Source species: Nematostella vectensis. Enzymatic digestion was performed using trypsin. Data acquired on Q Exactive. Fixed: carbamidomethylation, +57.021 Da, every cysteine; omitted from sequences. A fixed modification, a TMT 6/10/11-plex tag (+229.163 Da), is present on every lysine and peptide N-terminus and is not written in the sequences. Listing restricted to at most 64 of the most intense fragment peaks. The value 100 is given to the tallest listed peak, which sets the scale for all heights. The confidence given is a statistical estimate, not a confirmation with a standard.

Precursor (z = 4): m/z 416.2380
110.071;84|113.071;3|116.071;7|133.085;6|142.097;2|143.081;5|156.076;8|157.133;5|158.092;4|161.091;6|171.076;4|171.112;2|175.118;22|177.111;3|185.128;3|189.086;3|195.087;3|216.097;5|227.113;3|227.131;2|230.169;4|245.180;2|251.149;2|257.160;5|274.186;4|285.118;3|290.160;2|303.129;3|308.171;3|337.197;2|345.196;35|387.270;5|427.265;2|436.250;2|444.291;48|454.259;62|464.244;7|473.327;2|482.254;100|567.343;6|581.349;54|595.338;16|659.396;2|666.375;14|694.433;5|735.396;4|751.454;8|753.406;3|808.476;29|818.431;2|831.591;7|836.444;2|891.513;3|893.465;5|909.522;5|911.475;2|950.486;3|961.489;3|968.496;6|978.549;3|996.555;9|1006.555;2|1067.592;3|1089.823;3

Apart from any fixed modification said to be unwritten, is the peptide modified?
No modification to report.

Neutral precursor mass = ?
1660.923 Da, calculated as (m/z − 1.00728) × 4.

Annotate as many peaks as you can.
y1 +R at 175.118 | y2 +V at 274.186 | y3 +L at 387.270 | y4 +G at 444.291 | y5 +H at 581.349 | y6 +L at 694.433 | y7 +G at 751.454 | y8 +G at 808.476 | y9 +T at 909.522 | y10 +S at 996.555 | y11 +A at 1067.592 | b1 +D at 345.196 | b2 +H at 482.254 | b3 +L at 595.338 | b4 +A at 666.375 | b5 +S at 753.406 | b7 +TG at 911.475 | b8 +G at 968.496 | y1-NH3 at 158.092 | y2-NH3 at 257.160 | y4-NH3 at 427.265 | y9-H2O at 891.513 | y10-H2O at 978.549 | b2-H2O at 464.244 | b5-H2O at 735.396 | b6-H2O at 836.444 | b7-H2O at 893.465 | b8-H2O at 950.486 | a2 at 454.259 | a3 at 567.343 | internal LA-CO at 157.133 | internal ST-CO at 161.091 | internal ST-H2O at 171.076 | internal GL at 171.112 | internal LA at 185.128 | internal ST at 189.086 | internal HG at 195.087 | internal TGG at 216.097 | internal HL at 251.149 | internal STGG at 303.129 | internal GLH at 308.171 | imm(H) at 110.071 | whole tag at 230.169

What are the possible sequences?
DHLASTGGLHGLVR (0.99)

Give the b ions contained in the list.
b1, b2, b3, b4, b5, b7 and b8.

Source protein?
Cation-transporting P-type ATPase N-terminal domain-containing protein (NEMVEDRAFT_v1g166011, A7S3I0), residues 48 to 61.